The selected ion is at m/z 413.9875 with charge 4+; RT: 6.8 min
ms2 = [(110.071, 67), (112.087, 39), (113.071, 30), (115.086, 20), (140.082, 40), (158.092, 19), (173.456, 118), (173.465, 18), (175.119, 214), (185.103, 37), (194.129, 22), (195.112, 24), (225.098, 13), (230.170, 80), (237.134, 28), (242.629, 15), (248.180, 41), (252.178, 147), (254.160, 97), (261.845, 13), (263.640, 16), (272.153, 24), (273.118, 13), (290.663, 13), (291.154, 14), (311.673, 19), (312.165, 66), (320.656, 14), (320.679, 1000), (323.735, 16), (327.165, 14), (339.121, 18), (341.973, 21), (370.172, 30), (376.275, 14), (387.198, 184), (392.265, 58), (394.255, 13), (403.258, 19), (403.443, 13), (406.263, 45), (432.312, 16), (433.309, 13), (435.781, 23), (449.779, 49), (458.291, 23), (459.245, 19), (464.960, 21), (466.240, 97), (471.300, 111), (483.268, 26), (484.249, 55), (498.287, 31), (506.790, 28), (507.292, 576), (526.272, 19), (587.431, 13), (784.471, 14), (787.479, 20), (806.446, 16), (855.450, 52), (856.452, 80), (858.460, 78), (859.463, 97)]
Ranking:
  (tmt)-K(tmt)SHSDPRPDR: 0.99
Mods: a TMT 6/10/11-plex tag on the N-terminus and a TMT 6/10/11-plex tag on K1
Calculated mass: 1651.9160 Da
Precursor error: +3.0 ppm
Explained intensity: 65%
Bond coverage: 8 of 9
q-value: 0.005
Protein: Golgi-associated RAB2 interactor protein 5B (GARIN5B, Q8N5Q1)
Organism: Homo sapiens
Precursor neutral mass: 1651.921 Da
Order not shown by the fragments: P8-D9
Assigned peaks: 110.071 = imm. H, 112.087 = imm. R-17, 158.092 = y1-17, 175.119 = y1, 225.098 = int(SH), 230.170 = cleaved tag, 254.160 = int(PR), 263.640 = y4-17^2+, 272.153 = y4^2+, 273.118 = y2-17, 311.673 = y5-18^2+, 312.165 = y5-17^2+, 320.679 = y5^2+, 327.165 = y8^3+, 370.172 = y3-17, 387.198 = y3, 406.263 = b3^2+, 449.779 = b4^2+, 466.240 = int(DPRP), 498.287 = b5-18^2+, 507.292 = b5^2+, 526.272 = y4-17, 587.431 = b1

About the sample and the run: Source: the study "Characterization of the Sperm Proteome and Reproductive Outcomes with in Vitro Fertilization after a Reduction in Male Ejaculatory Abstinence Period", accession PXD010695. In terms of species, the sample is from Homo sapiens. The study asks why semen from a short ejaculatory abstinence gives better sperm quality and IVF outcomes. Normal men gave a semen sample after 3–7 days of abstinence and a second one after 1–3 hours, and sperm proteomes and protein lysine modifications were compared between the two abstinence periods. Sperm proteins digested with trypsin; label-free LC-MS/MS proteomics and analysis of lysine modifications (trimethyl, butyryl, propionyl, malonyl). Enzyme: trypsin. The mass spectrometer used was Orbitrap Fusion, with HCD as the fragmentation method.